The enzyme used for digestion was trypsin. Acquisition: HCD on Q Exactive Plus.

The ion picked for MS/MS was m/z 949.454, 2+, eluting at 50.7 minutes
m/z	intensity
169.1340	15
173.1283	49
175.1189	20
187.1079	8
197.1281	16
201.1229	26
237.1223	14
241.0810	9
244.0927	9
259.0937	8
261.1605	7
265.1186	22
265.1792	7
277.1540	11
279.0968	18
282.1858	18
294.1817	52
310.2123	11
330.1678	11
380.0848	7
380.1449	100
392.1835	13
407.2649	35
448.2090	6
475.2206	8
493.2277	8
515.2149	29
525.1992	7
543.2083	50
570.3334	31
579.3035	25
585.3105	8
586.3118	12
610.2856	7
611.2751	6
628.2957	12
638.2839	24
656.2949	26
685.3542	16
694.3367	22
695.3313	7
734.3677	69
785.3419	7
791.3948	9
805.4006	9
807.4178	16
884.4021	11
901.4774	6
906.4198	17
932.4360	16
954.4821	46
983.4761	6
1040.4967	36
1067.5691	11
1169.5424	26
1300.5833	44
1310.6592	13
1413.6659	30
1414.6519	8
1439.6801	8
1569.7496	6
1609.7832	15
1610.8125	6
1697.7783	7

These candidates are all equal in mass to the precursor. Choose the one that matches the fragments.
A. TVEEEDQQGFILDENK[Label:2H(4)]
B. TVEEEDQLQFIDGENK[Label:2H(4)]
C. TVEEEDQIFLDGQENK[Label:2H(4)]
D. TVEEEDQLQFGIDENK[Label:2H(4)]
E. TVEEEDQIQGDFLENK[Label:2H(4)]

C - TVEEEDQIFLDGQENK[Label:2H(4)]. Tally of matched b and y ions: 7 for A, 8 for B, 11 for C, 8 for D and 8 for E.

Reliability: 99%
Peak labels: 173.1283 a2 | 954.4821 y8 | 201.1229 b2 | 579.3035 y5 | 694.3367 y6 | 807.4178 y7 | 1310.6592 y11 | 330.1678 b3 | 1067.5691 y9 | 1439.6801 y12 | 1697.7783 y14 | 265.1792 y2